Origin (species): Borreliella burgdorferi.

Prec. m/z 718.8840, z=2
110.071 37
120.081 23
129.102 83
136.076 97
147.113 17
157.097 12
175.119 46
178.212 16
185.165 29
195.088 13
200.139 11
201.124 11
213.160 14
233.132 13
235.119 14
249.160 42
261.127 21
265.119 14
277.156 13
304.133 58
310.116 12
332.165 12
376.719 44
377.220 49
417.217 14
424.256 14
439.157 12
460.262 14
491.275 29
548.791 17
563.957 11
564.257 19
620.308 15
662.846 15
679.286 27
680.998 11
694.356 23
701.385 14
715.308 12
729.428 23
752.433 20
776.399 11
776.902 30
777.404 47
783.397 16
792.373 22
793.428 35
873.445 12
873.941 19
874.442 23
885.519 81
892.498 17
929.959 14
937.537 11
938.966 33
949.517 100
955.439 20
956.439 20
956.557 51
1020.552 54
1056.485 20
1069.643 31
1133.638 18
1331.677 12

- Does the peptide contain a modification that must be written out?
  Reportable modification: yes; oxidation on M3 and oxidation on M10.

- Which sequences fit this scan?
  #1 GVM[Oxidation]LAGVVTM[Oxidation]AVTR (0.99)

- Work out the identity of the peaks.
  949.517 is y(9) | 129.102 is a(2) | 885.519 is y(9)-CH4SO | 304.133 is b(3) | 1020.552 is y(10) | 956.557 is y(10)-CH4SO | 175.119 is y(1) | 793.428 is y(7) | 1069.643 is y(11)-CH4SO | 729.428 is y(7)-CH4SO | 694.356 is y(6) | 1133.638 is y(11) | 892.498 is y(8) | 424.256 is b(5)-CH4SO | 417.217 is b(4) | 332.165 is int M[Oxidation]LA | 157.097 is b(2) | 776.399 is y(7)-NH3

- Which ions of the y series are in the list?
  y1, y6, y7, y8, y9, y10 and y11.

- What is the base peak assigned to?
  It is y(9) at m/z 949.517: the last 9 residues (GVVTMAVTR), charge 1+.